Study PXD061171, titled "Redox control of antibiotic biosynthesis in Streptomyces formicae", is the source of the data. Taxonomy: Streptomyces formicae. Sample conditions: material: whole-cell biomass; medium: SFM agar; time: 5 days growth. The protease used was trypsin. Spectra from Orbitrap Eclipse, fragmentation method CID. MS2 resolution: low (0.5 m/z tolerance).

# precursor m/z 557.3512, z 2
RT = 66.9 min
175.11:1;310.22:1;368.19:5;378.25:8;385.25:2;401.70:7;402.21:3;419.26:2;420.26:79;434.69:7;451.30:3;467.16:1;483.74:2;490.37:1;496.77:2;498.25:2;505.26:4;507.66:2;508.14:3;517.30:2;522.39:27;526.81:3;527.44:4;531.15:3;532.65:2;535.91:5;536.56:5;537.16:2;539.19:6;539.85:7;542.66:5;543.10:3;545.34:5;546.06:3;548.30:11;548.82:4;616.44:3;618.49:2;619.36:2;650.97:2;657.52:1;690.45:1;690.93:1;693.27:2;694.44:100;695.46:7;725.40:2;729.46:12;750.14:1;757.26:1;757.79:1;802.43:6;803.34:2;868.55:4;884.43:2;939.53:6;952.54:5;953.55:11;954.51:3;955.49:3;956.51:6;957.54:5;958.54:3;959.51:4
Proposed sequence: (tmtpro)-DPVLPLR [highly likely, 95%]
Modified residues: a TMTpro tag on the N-terminus
Elemental formula: C45[13C]7H89N11[15N]2O13
Precursor error: +0.0 ppm
Share of listed intensity explained: 52%
Source protein: Bifunctional uridylyltransferase/uridylyl-removing enzyme (glnD, A0A291QGY9)
Protein positions: 351-357
Observed mass: 1112.688 Da
What each peak is: y3 = 385.25, y6 = 694.44, b1 = 420.26, b2 = 517.30, b3 = 616.44, b4 = 729.46, b6 = 939.53, y3-NH3 = 368.19, precursor-H2O++ = 548.30, y6 isotope = 695.46